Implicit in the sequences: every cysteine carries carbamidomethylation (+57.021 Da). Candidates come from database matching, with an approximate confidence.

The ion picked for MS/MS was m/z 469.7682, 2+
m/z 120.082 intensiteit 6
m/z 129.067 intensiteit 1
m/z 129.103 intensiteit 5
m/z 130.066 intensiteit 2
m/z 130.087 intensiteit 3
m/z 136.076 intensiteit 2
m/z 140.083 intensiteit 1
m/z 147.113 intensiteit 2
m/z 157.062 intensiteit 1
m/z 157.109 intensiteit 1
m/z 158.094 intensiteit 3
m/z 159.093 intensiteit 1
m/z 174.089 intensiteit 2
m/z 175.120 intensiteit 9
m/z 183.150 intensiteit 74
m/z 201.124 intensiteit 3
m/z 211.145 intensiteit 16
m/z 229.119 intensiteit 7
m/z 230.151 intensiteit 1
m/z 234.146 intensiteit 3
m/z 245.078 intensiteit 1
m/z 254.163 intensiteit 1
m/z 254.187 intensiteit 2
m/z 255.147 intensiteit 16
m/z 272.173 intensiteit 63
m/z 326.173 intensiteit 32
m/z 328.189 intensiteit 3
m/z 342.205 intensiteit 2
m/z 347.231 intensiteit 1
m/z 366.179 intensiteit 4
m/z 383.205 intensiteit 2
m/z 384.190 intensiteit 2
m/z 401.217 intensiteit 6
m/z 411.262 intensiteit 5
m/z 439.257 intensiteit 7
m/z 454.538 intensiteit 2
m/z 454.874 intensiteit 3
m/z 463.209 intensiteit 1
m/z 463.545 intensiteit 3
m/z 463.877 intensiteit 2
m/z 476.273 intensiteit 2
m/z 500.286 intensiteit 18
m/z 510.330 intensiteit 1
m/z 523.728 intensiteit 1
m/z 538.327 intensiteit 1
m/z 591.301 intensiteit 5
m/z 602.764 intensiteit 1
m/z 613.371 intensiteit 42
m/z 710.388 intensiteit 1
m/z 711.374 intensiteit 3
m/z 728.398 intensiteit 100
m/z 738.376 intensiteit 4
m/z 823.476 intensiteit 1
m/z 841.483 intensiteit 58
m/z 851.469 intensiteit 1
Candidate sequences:
1. PLDLVEPR (confidence 0.99)
Modifications: none; Elemental formula: C42H71N11O13; Matched intensity: 88%; Bond coverage: 7 of 7; Protein match: Small ribosomal subunit protein uS9 (LOC113500369, A0A7E5W8Z9); Species: Trichoplusia ni
Ions assigned: 175.120 = y1 | 272.173 = y2 | 401.217 = y3 | 500.286 = y4 | 613.371 = y5 | 728.398 = y6 | 841.483 = y7 | 211.145 = b2 | 326.173 = b3 | 439.257 = b4 | 538.327 = b5 | 157.109 = y1-H2O | 158.094 = y1-NH3 | 254.163 = y2-H2O | 255.147 = y2-NH3 | 383.205 = y3-H2O | 384.190 = y3-NH3 | 710.388 = y6-H2O | 711.374 = y6-NH3 | 823.476 = y7-H2O | 183.150 = a2 | 411.262 = a4 | 510.330 = a5 | 201.124 = int(LD-CO) | 229.119 = int(LD) | 328.189 = int(DLV) | 342.205 = int(LDL)

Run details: Species: Trichoplusia ni. Conditions of this sample: strain: High Five cells; material: purified recombinant human UBR4/KCMF1/CALM1 complex with copurified insect proteins; extract: HisTrap affinity and size-exclusion purification. Proteolytic enzyme: trypsin. Recorded with HCD fragmentation (instrument: Orbitrap Exploris 480).